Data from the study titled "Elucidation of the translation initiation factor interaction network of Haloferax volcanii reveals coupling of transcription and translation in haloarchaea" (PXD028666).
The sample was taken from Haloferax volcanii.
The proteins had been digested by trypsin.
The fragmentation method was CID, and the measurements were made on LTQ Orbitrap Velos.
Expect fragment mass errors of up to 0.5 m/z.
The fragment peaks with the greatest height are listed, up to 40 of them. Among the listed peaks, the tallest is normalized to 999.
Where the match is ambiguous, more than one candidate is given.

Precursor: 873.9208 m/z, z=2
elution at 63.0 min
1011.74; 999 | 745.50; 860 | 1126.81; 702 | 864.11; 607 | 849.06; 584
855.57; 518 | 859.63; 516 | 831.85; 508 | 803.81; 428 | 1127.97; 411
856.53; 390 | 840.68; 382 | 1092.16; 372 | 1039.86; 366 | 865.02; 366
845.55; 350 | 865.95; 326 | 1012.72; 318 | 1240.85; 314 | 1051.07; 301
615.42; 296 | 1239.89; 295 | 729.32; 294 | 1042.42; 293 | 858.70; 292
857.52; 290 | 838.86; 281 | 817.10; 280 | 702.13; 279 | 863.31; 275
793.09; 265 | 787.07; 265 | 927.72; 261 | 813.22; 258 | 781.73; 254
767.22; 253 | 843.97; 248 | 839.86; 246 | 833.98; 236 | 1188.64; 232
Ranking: {"AADSYLDHESVIEAAR": "firm"}
Error: +2.9 ppm
Bonds covered: 8 of 15
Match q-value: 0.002
Precursor neutral mass: 1745.827 Da
Identified fragments: y7 (745.50) | y9 (1011.74) | y10 (1126.81) | y11 (1239.89) | y12²⁺ (702.13) | y15²⁺ (838.86) | b11 (1188.64) | b15²⁺ (787.07) | b8-H2O (855.57) | y9 isotope (1012.72) | y10 isotope (1127.97)